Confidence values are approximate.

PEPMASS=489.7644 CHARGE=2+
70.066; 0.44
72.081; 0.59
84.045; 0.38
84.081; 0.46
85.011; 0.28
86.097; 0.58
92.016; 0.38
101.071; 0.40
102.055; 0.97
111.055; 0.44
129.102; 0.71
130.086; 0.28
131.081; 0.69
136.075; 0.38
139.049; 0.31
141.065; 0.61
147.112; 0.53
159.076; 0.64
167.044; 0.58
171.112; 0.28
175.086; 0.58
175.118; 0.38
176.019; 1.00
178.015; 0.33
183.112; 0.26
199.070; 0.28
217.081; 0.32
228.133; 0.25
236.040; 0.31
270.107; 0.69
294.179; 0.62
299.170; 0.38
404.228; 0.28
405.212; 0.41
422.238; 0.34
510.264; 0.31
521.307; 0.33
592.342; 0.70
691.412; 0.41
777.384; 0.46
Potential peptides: {"ASEVAVQFK": "near certain, 99%"}
PTMs: none | Calculated monoisotopic mass: 977.5182 Da | Mass error: -4.0 ppm | Share of listed intensity explained: 56% | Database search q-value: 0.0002 | From protein: Glucose-6-phosphate 1-dehydrogenase (zwf1, A0A0K2GB65) | Position in protein: 370-378 | Precursor neutral mass: 977.514 Da
Labelled peaks: 147.112 -> y(1) | 294.179 -> y(2) | 422.238 -> y(3) | 521.307 -> y(4) | 592.342 -> y(5) | 691.412 -> y(6) | 159.076 -> b(2) | 129.102 -> y(1)-18 | 130.086 -> y(1)-17 | 404.228 -> y(3)-18 | 405.212 -> y(3)-17 | 141.065 -> b(2)-18 | 270.107 -> b(3)-18 | 131.081 -> a(2) | 299.170 -> internal-AVQ | 72.081 -> V immonium | 84.045 -> E-18 immonium | 84.081 -> K-17 immonium | 101.071 -> Q immonium | 102.055 -> E immonium

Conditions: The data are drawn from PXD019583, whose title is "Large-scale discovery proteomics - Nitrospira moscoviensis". This one is from Nitrospira moscoviensis. Enzyme: trypsin. Data acquired on Q Exactive.